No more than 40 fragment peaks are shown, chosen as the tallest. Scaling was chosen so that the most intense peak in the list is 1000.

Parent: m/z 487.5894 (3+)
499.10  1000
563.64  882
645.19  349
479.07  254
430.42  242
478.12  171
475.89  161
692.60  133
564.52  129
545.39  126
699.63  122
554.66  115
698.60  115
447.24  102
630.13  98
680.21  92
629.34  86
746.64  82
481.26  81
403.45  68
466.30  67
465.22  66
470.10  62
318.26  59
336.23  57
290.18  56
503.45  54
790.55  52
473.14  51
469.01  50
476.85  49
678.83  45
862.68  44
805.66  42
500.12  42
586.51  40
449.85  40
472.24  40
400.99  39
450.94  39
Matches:
* DGYEPVTIWKPR (prob. 99%)
Elemental formula: C68H101N17O19 | Calculated mass: 1459.7460 Da | Error: +0.3 ppm | Matched intensity: 52% | Backbone bonds with an ion: 5 of 11
Marked peaks: 699.63 = y5 | 400.99 = y6++ | 499.10 = y8++ | 563.64 = y9++ | 645.19 = y10++ | 336.23 = b3 | 465.22 = b4 | 554.66 = y9-H2O++ | 318.26 = b3-H2O | 447.24 = b4-H2O

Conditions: Sample species: Selaginella moellendorffii. Sample conditions: run type: fraction series; material: green tissue; extract: native protein extract, size exclusion chromatography; fraction: SEC fraction 05. The proteins underwent trypsin digestion. Tandem mass spectra were obtained on Orbitrap Fusion Lumos. MS2 resolution: low (0.5 m/z tolerance).